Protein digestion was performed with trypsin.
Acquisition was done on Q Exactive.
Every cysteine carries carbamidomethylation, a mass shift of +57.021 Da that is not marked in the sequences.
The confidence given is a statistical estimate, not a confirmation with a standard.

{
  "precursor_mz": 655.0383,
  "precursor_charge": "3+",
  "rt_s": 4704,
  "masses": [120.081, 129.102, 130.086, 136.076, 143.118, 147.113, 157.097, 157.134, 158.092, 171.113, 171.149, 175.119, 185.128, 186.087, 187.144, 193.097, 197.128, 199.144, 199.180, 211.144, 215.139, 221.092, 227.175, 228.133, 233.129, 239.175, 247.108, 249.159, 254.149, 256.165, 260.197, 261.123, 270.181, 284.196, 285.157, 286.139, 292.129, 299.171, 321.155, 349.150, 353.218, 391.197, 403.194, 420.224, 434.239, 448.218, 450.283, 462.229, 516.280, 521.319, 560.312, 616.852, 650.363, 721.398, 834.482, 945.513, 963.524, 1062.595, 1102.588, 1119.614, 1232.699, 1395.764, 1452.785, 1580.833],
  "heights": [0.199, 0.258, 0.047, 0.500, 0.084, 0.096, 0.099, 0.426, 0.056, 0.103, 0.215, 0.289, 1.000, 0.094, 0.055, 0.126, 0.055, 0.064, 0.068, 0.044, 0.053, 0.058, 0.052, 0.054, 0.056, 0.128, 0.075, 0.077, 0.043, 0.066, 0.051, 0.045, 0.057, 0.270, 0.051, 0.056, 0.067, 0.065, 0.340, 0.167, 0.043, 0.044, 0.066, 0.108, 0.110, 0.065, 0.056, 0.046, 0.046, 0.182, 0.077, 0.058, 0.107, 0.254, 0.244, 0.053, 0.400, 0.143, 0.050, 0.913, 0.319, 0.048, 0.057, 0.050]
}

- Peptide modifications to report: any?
  No, there is none to report.

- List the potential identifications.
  {"IAVVGAGYIGVELAEAFKR": "confident, 99%"}

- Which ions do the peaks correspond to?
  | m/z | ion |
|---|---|
| 185.128 | b2 |
| 1119.614 | y10 |
| 136.076 | imm Y |
| 157.134 | a2 |
| 963.524 | y8 |
| 1232.699 | y11 |
| 175.119 | y1 |
| 284.196 | b3 |
| 129.102 | internal VG-CO |
| 721.398 | y6 |
| 834.482 | y7 |
| 171.149 | internal VV-CO |
| 120.081 | imm F |
| 521.319 | y4 |
| 349.150 | internal GAGY |
| 1062.595 | y9 |
| 193.097 | internal GY-CO |
| 650.363 | y5 |
| 171.113 | internal AV |
| 157.097 | internal VG |
| 186.087 | internal GAG |
| 143.118 | internal AV-CO |
| 560.312 | y10++ |
| 292.129 | internal AGY |
| 256.165 | internal VVG |
| 199.144 | internal VV |
| 616.852 | y11++ |
| 221.092 | internal GY |
| 1452.785 | y13 |
| 270.181 | internal AVV |
| 450.283 | y3 |
| 286.139 | internal GVE |
| 158.092 | y1-NH3 |
| 228.133 | internal VGA |
| 945.513 | y8-H2O |
| 285.157 | internal VGAG |
| 1102.588 | y10-NH3 |
| 1580.833 | y15 |
| 1395.764 | y12 |
| 391.197 | internal GYIG |

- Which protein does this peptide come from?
  NADH oxidase (TDE_0096, Q73RJ2), residues 152 to 170.

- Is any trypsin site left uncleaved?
  The peptide has 1, after K18.